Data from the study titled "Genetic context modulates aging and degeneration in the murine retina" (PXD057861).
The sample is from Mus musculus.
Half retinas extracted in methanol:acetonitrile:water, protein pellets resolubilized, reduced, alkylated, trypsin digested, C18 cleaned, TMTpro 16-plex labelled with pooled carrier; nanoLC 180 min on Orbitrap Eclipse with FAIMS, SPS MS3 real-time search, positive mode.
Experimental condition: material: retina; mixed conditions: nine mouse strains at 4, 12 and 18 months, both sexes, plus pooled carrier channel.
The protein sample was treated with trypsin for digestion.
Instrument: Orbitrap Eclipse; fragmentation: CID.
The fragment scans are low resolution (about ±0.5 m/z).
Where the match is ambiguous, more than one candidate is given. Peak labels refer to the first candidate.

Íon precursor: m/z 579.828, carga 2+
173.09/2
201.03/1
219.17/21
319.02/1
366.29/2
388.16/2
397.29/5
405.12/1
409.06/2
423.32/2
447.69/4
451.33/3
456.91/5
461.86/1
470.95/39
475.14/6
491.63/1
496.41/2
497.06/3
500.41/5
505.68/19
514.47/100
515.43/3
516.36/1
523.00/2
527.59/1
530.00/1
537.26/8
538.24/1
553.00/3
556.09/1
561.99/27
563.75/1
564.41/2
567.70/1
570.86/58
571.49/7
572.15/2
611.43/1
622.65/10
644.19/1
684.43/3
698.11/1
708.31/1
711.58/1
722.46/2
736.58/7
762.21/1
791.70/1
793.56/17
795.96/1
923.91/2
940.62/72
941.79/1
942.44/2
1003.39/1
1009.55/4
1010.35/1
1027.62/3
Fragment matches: 219.17 (y2), 423.32 (y4), 537.26 (y5), 684.43 (y6), 622.65 (b3), 736.58 (b4), 793.56 (b5), 940.62 (b6), 1027.62 (b7), 1009.55 (b7-H2O), 570.86 (parent-H2O++), 538.24 (y5 isotope), 941.79 (b6 isotope)
Plausible peptides:
1. [TMTpro]-GIFNGFSI (almost certain)
Modifications: a TMTpro tag on the N-terminus | Elemental formula: C49[13C]7H84N10[15N]2O14 | Calculated monoisotopic mass: 1157.6405 Da | Explained intensity: 43% | Backbone bonds with an ion: 6 of 7 | Protein's organism: Mus musculus | Precursor neutral mass: 1157.641 Da | Termini: one end was not made by the enzyme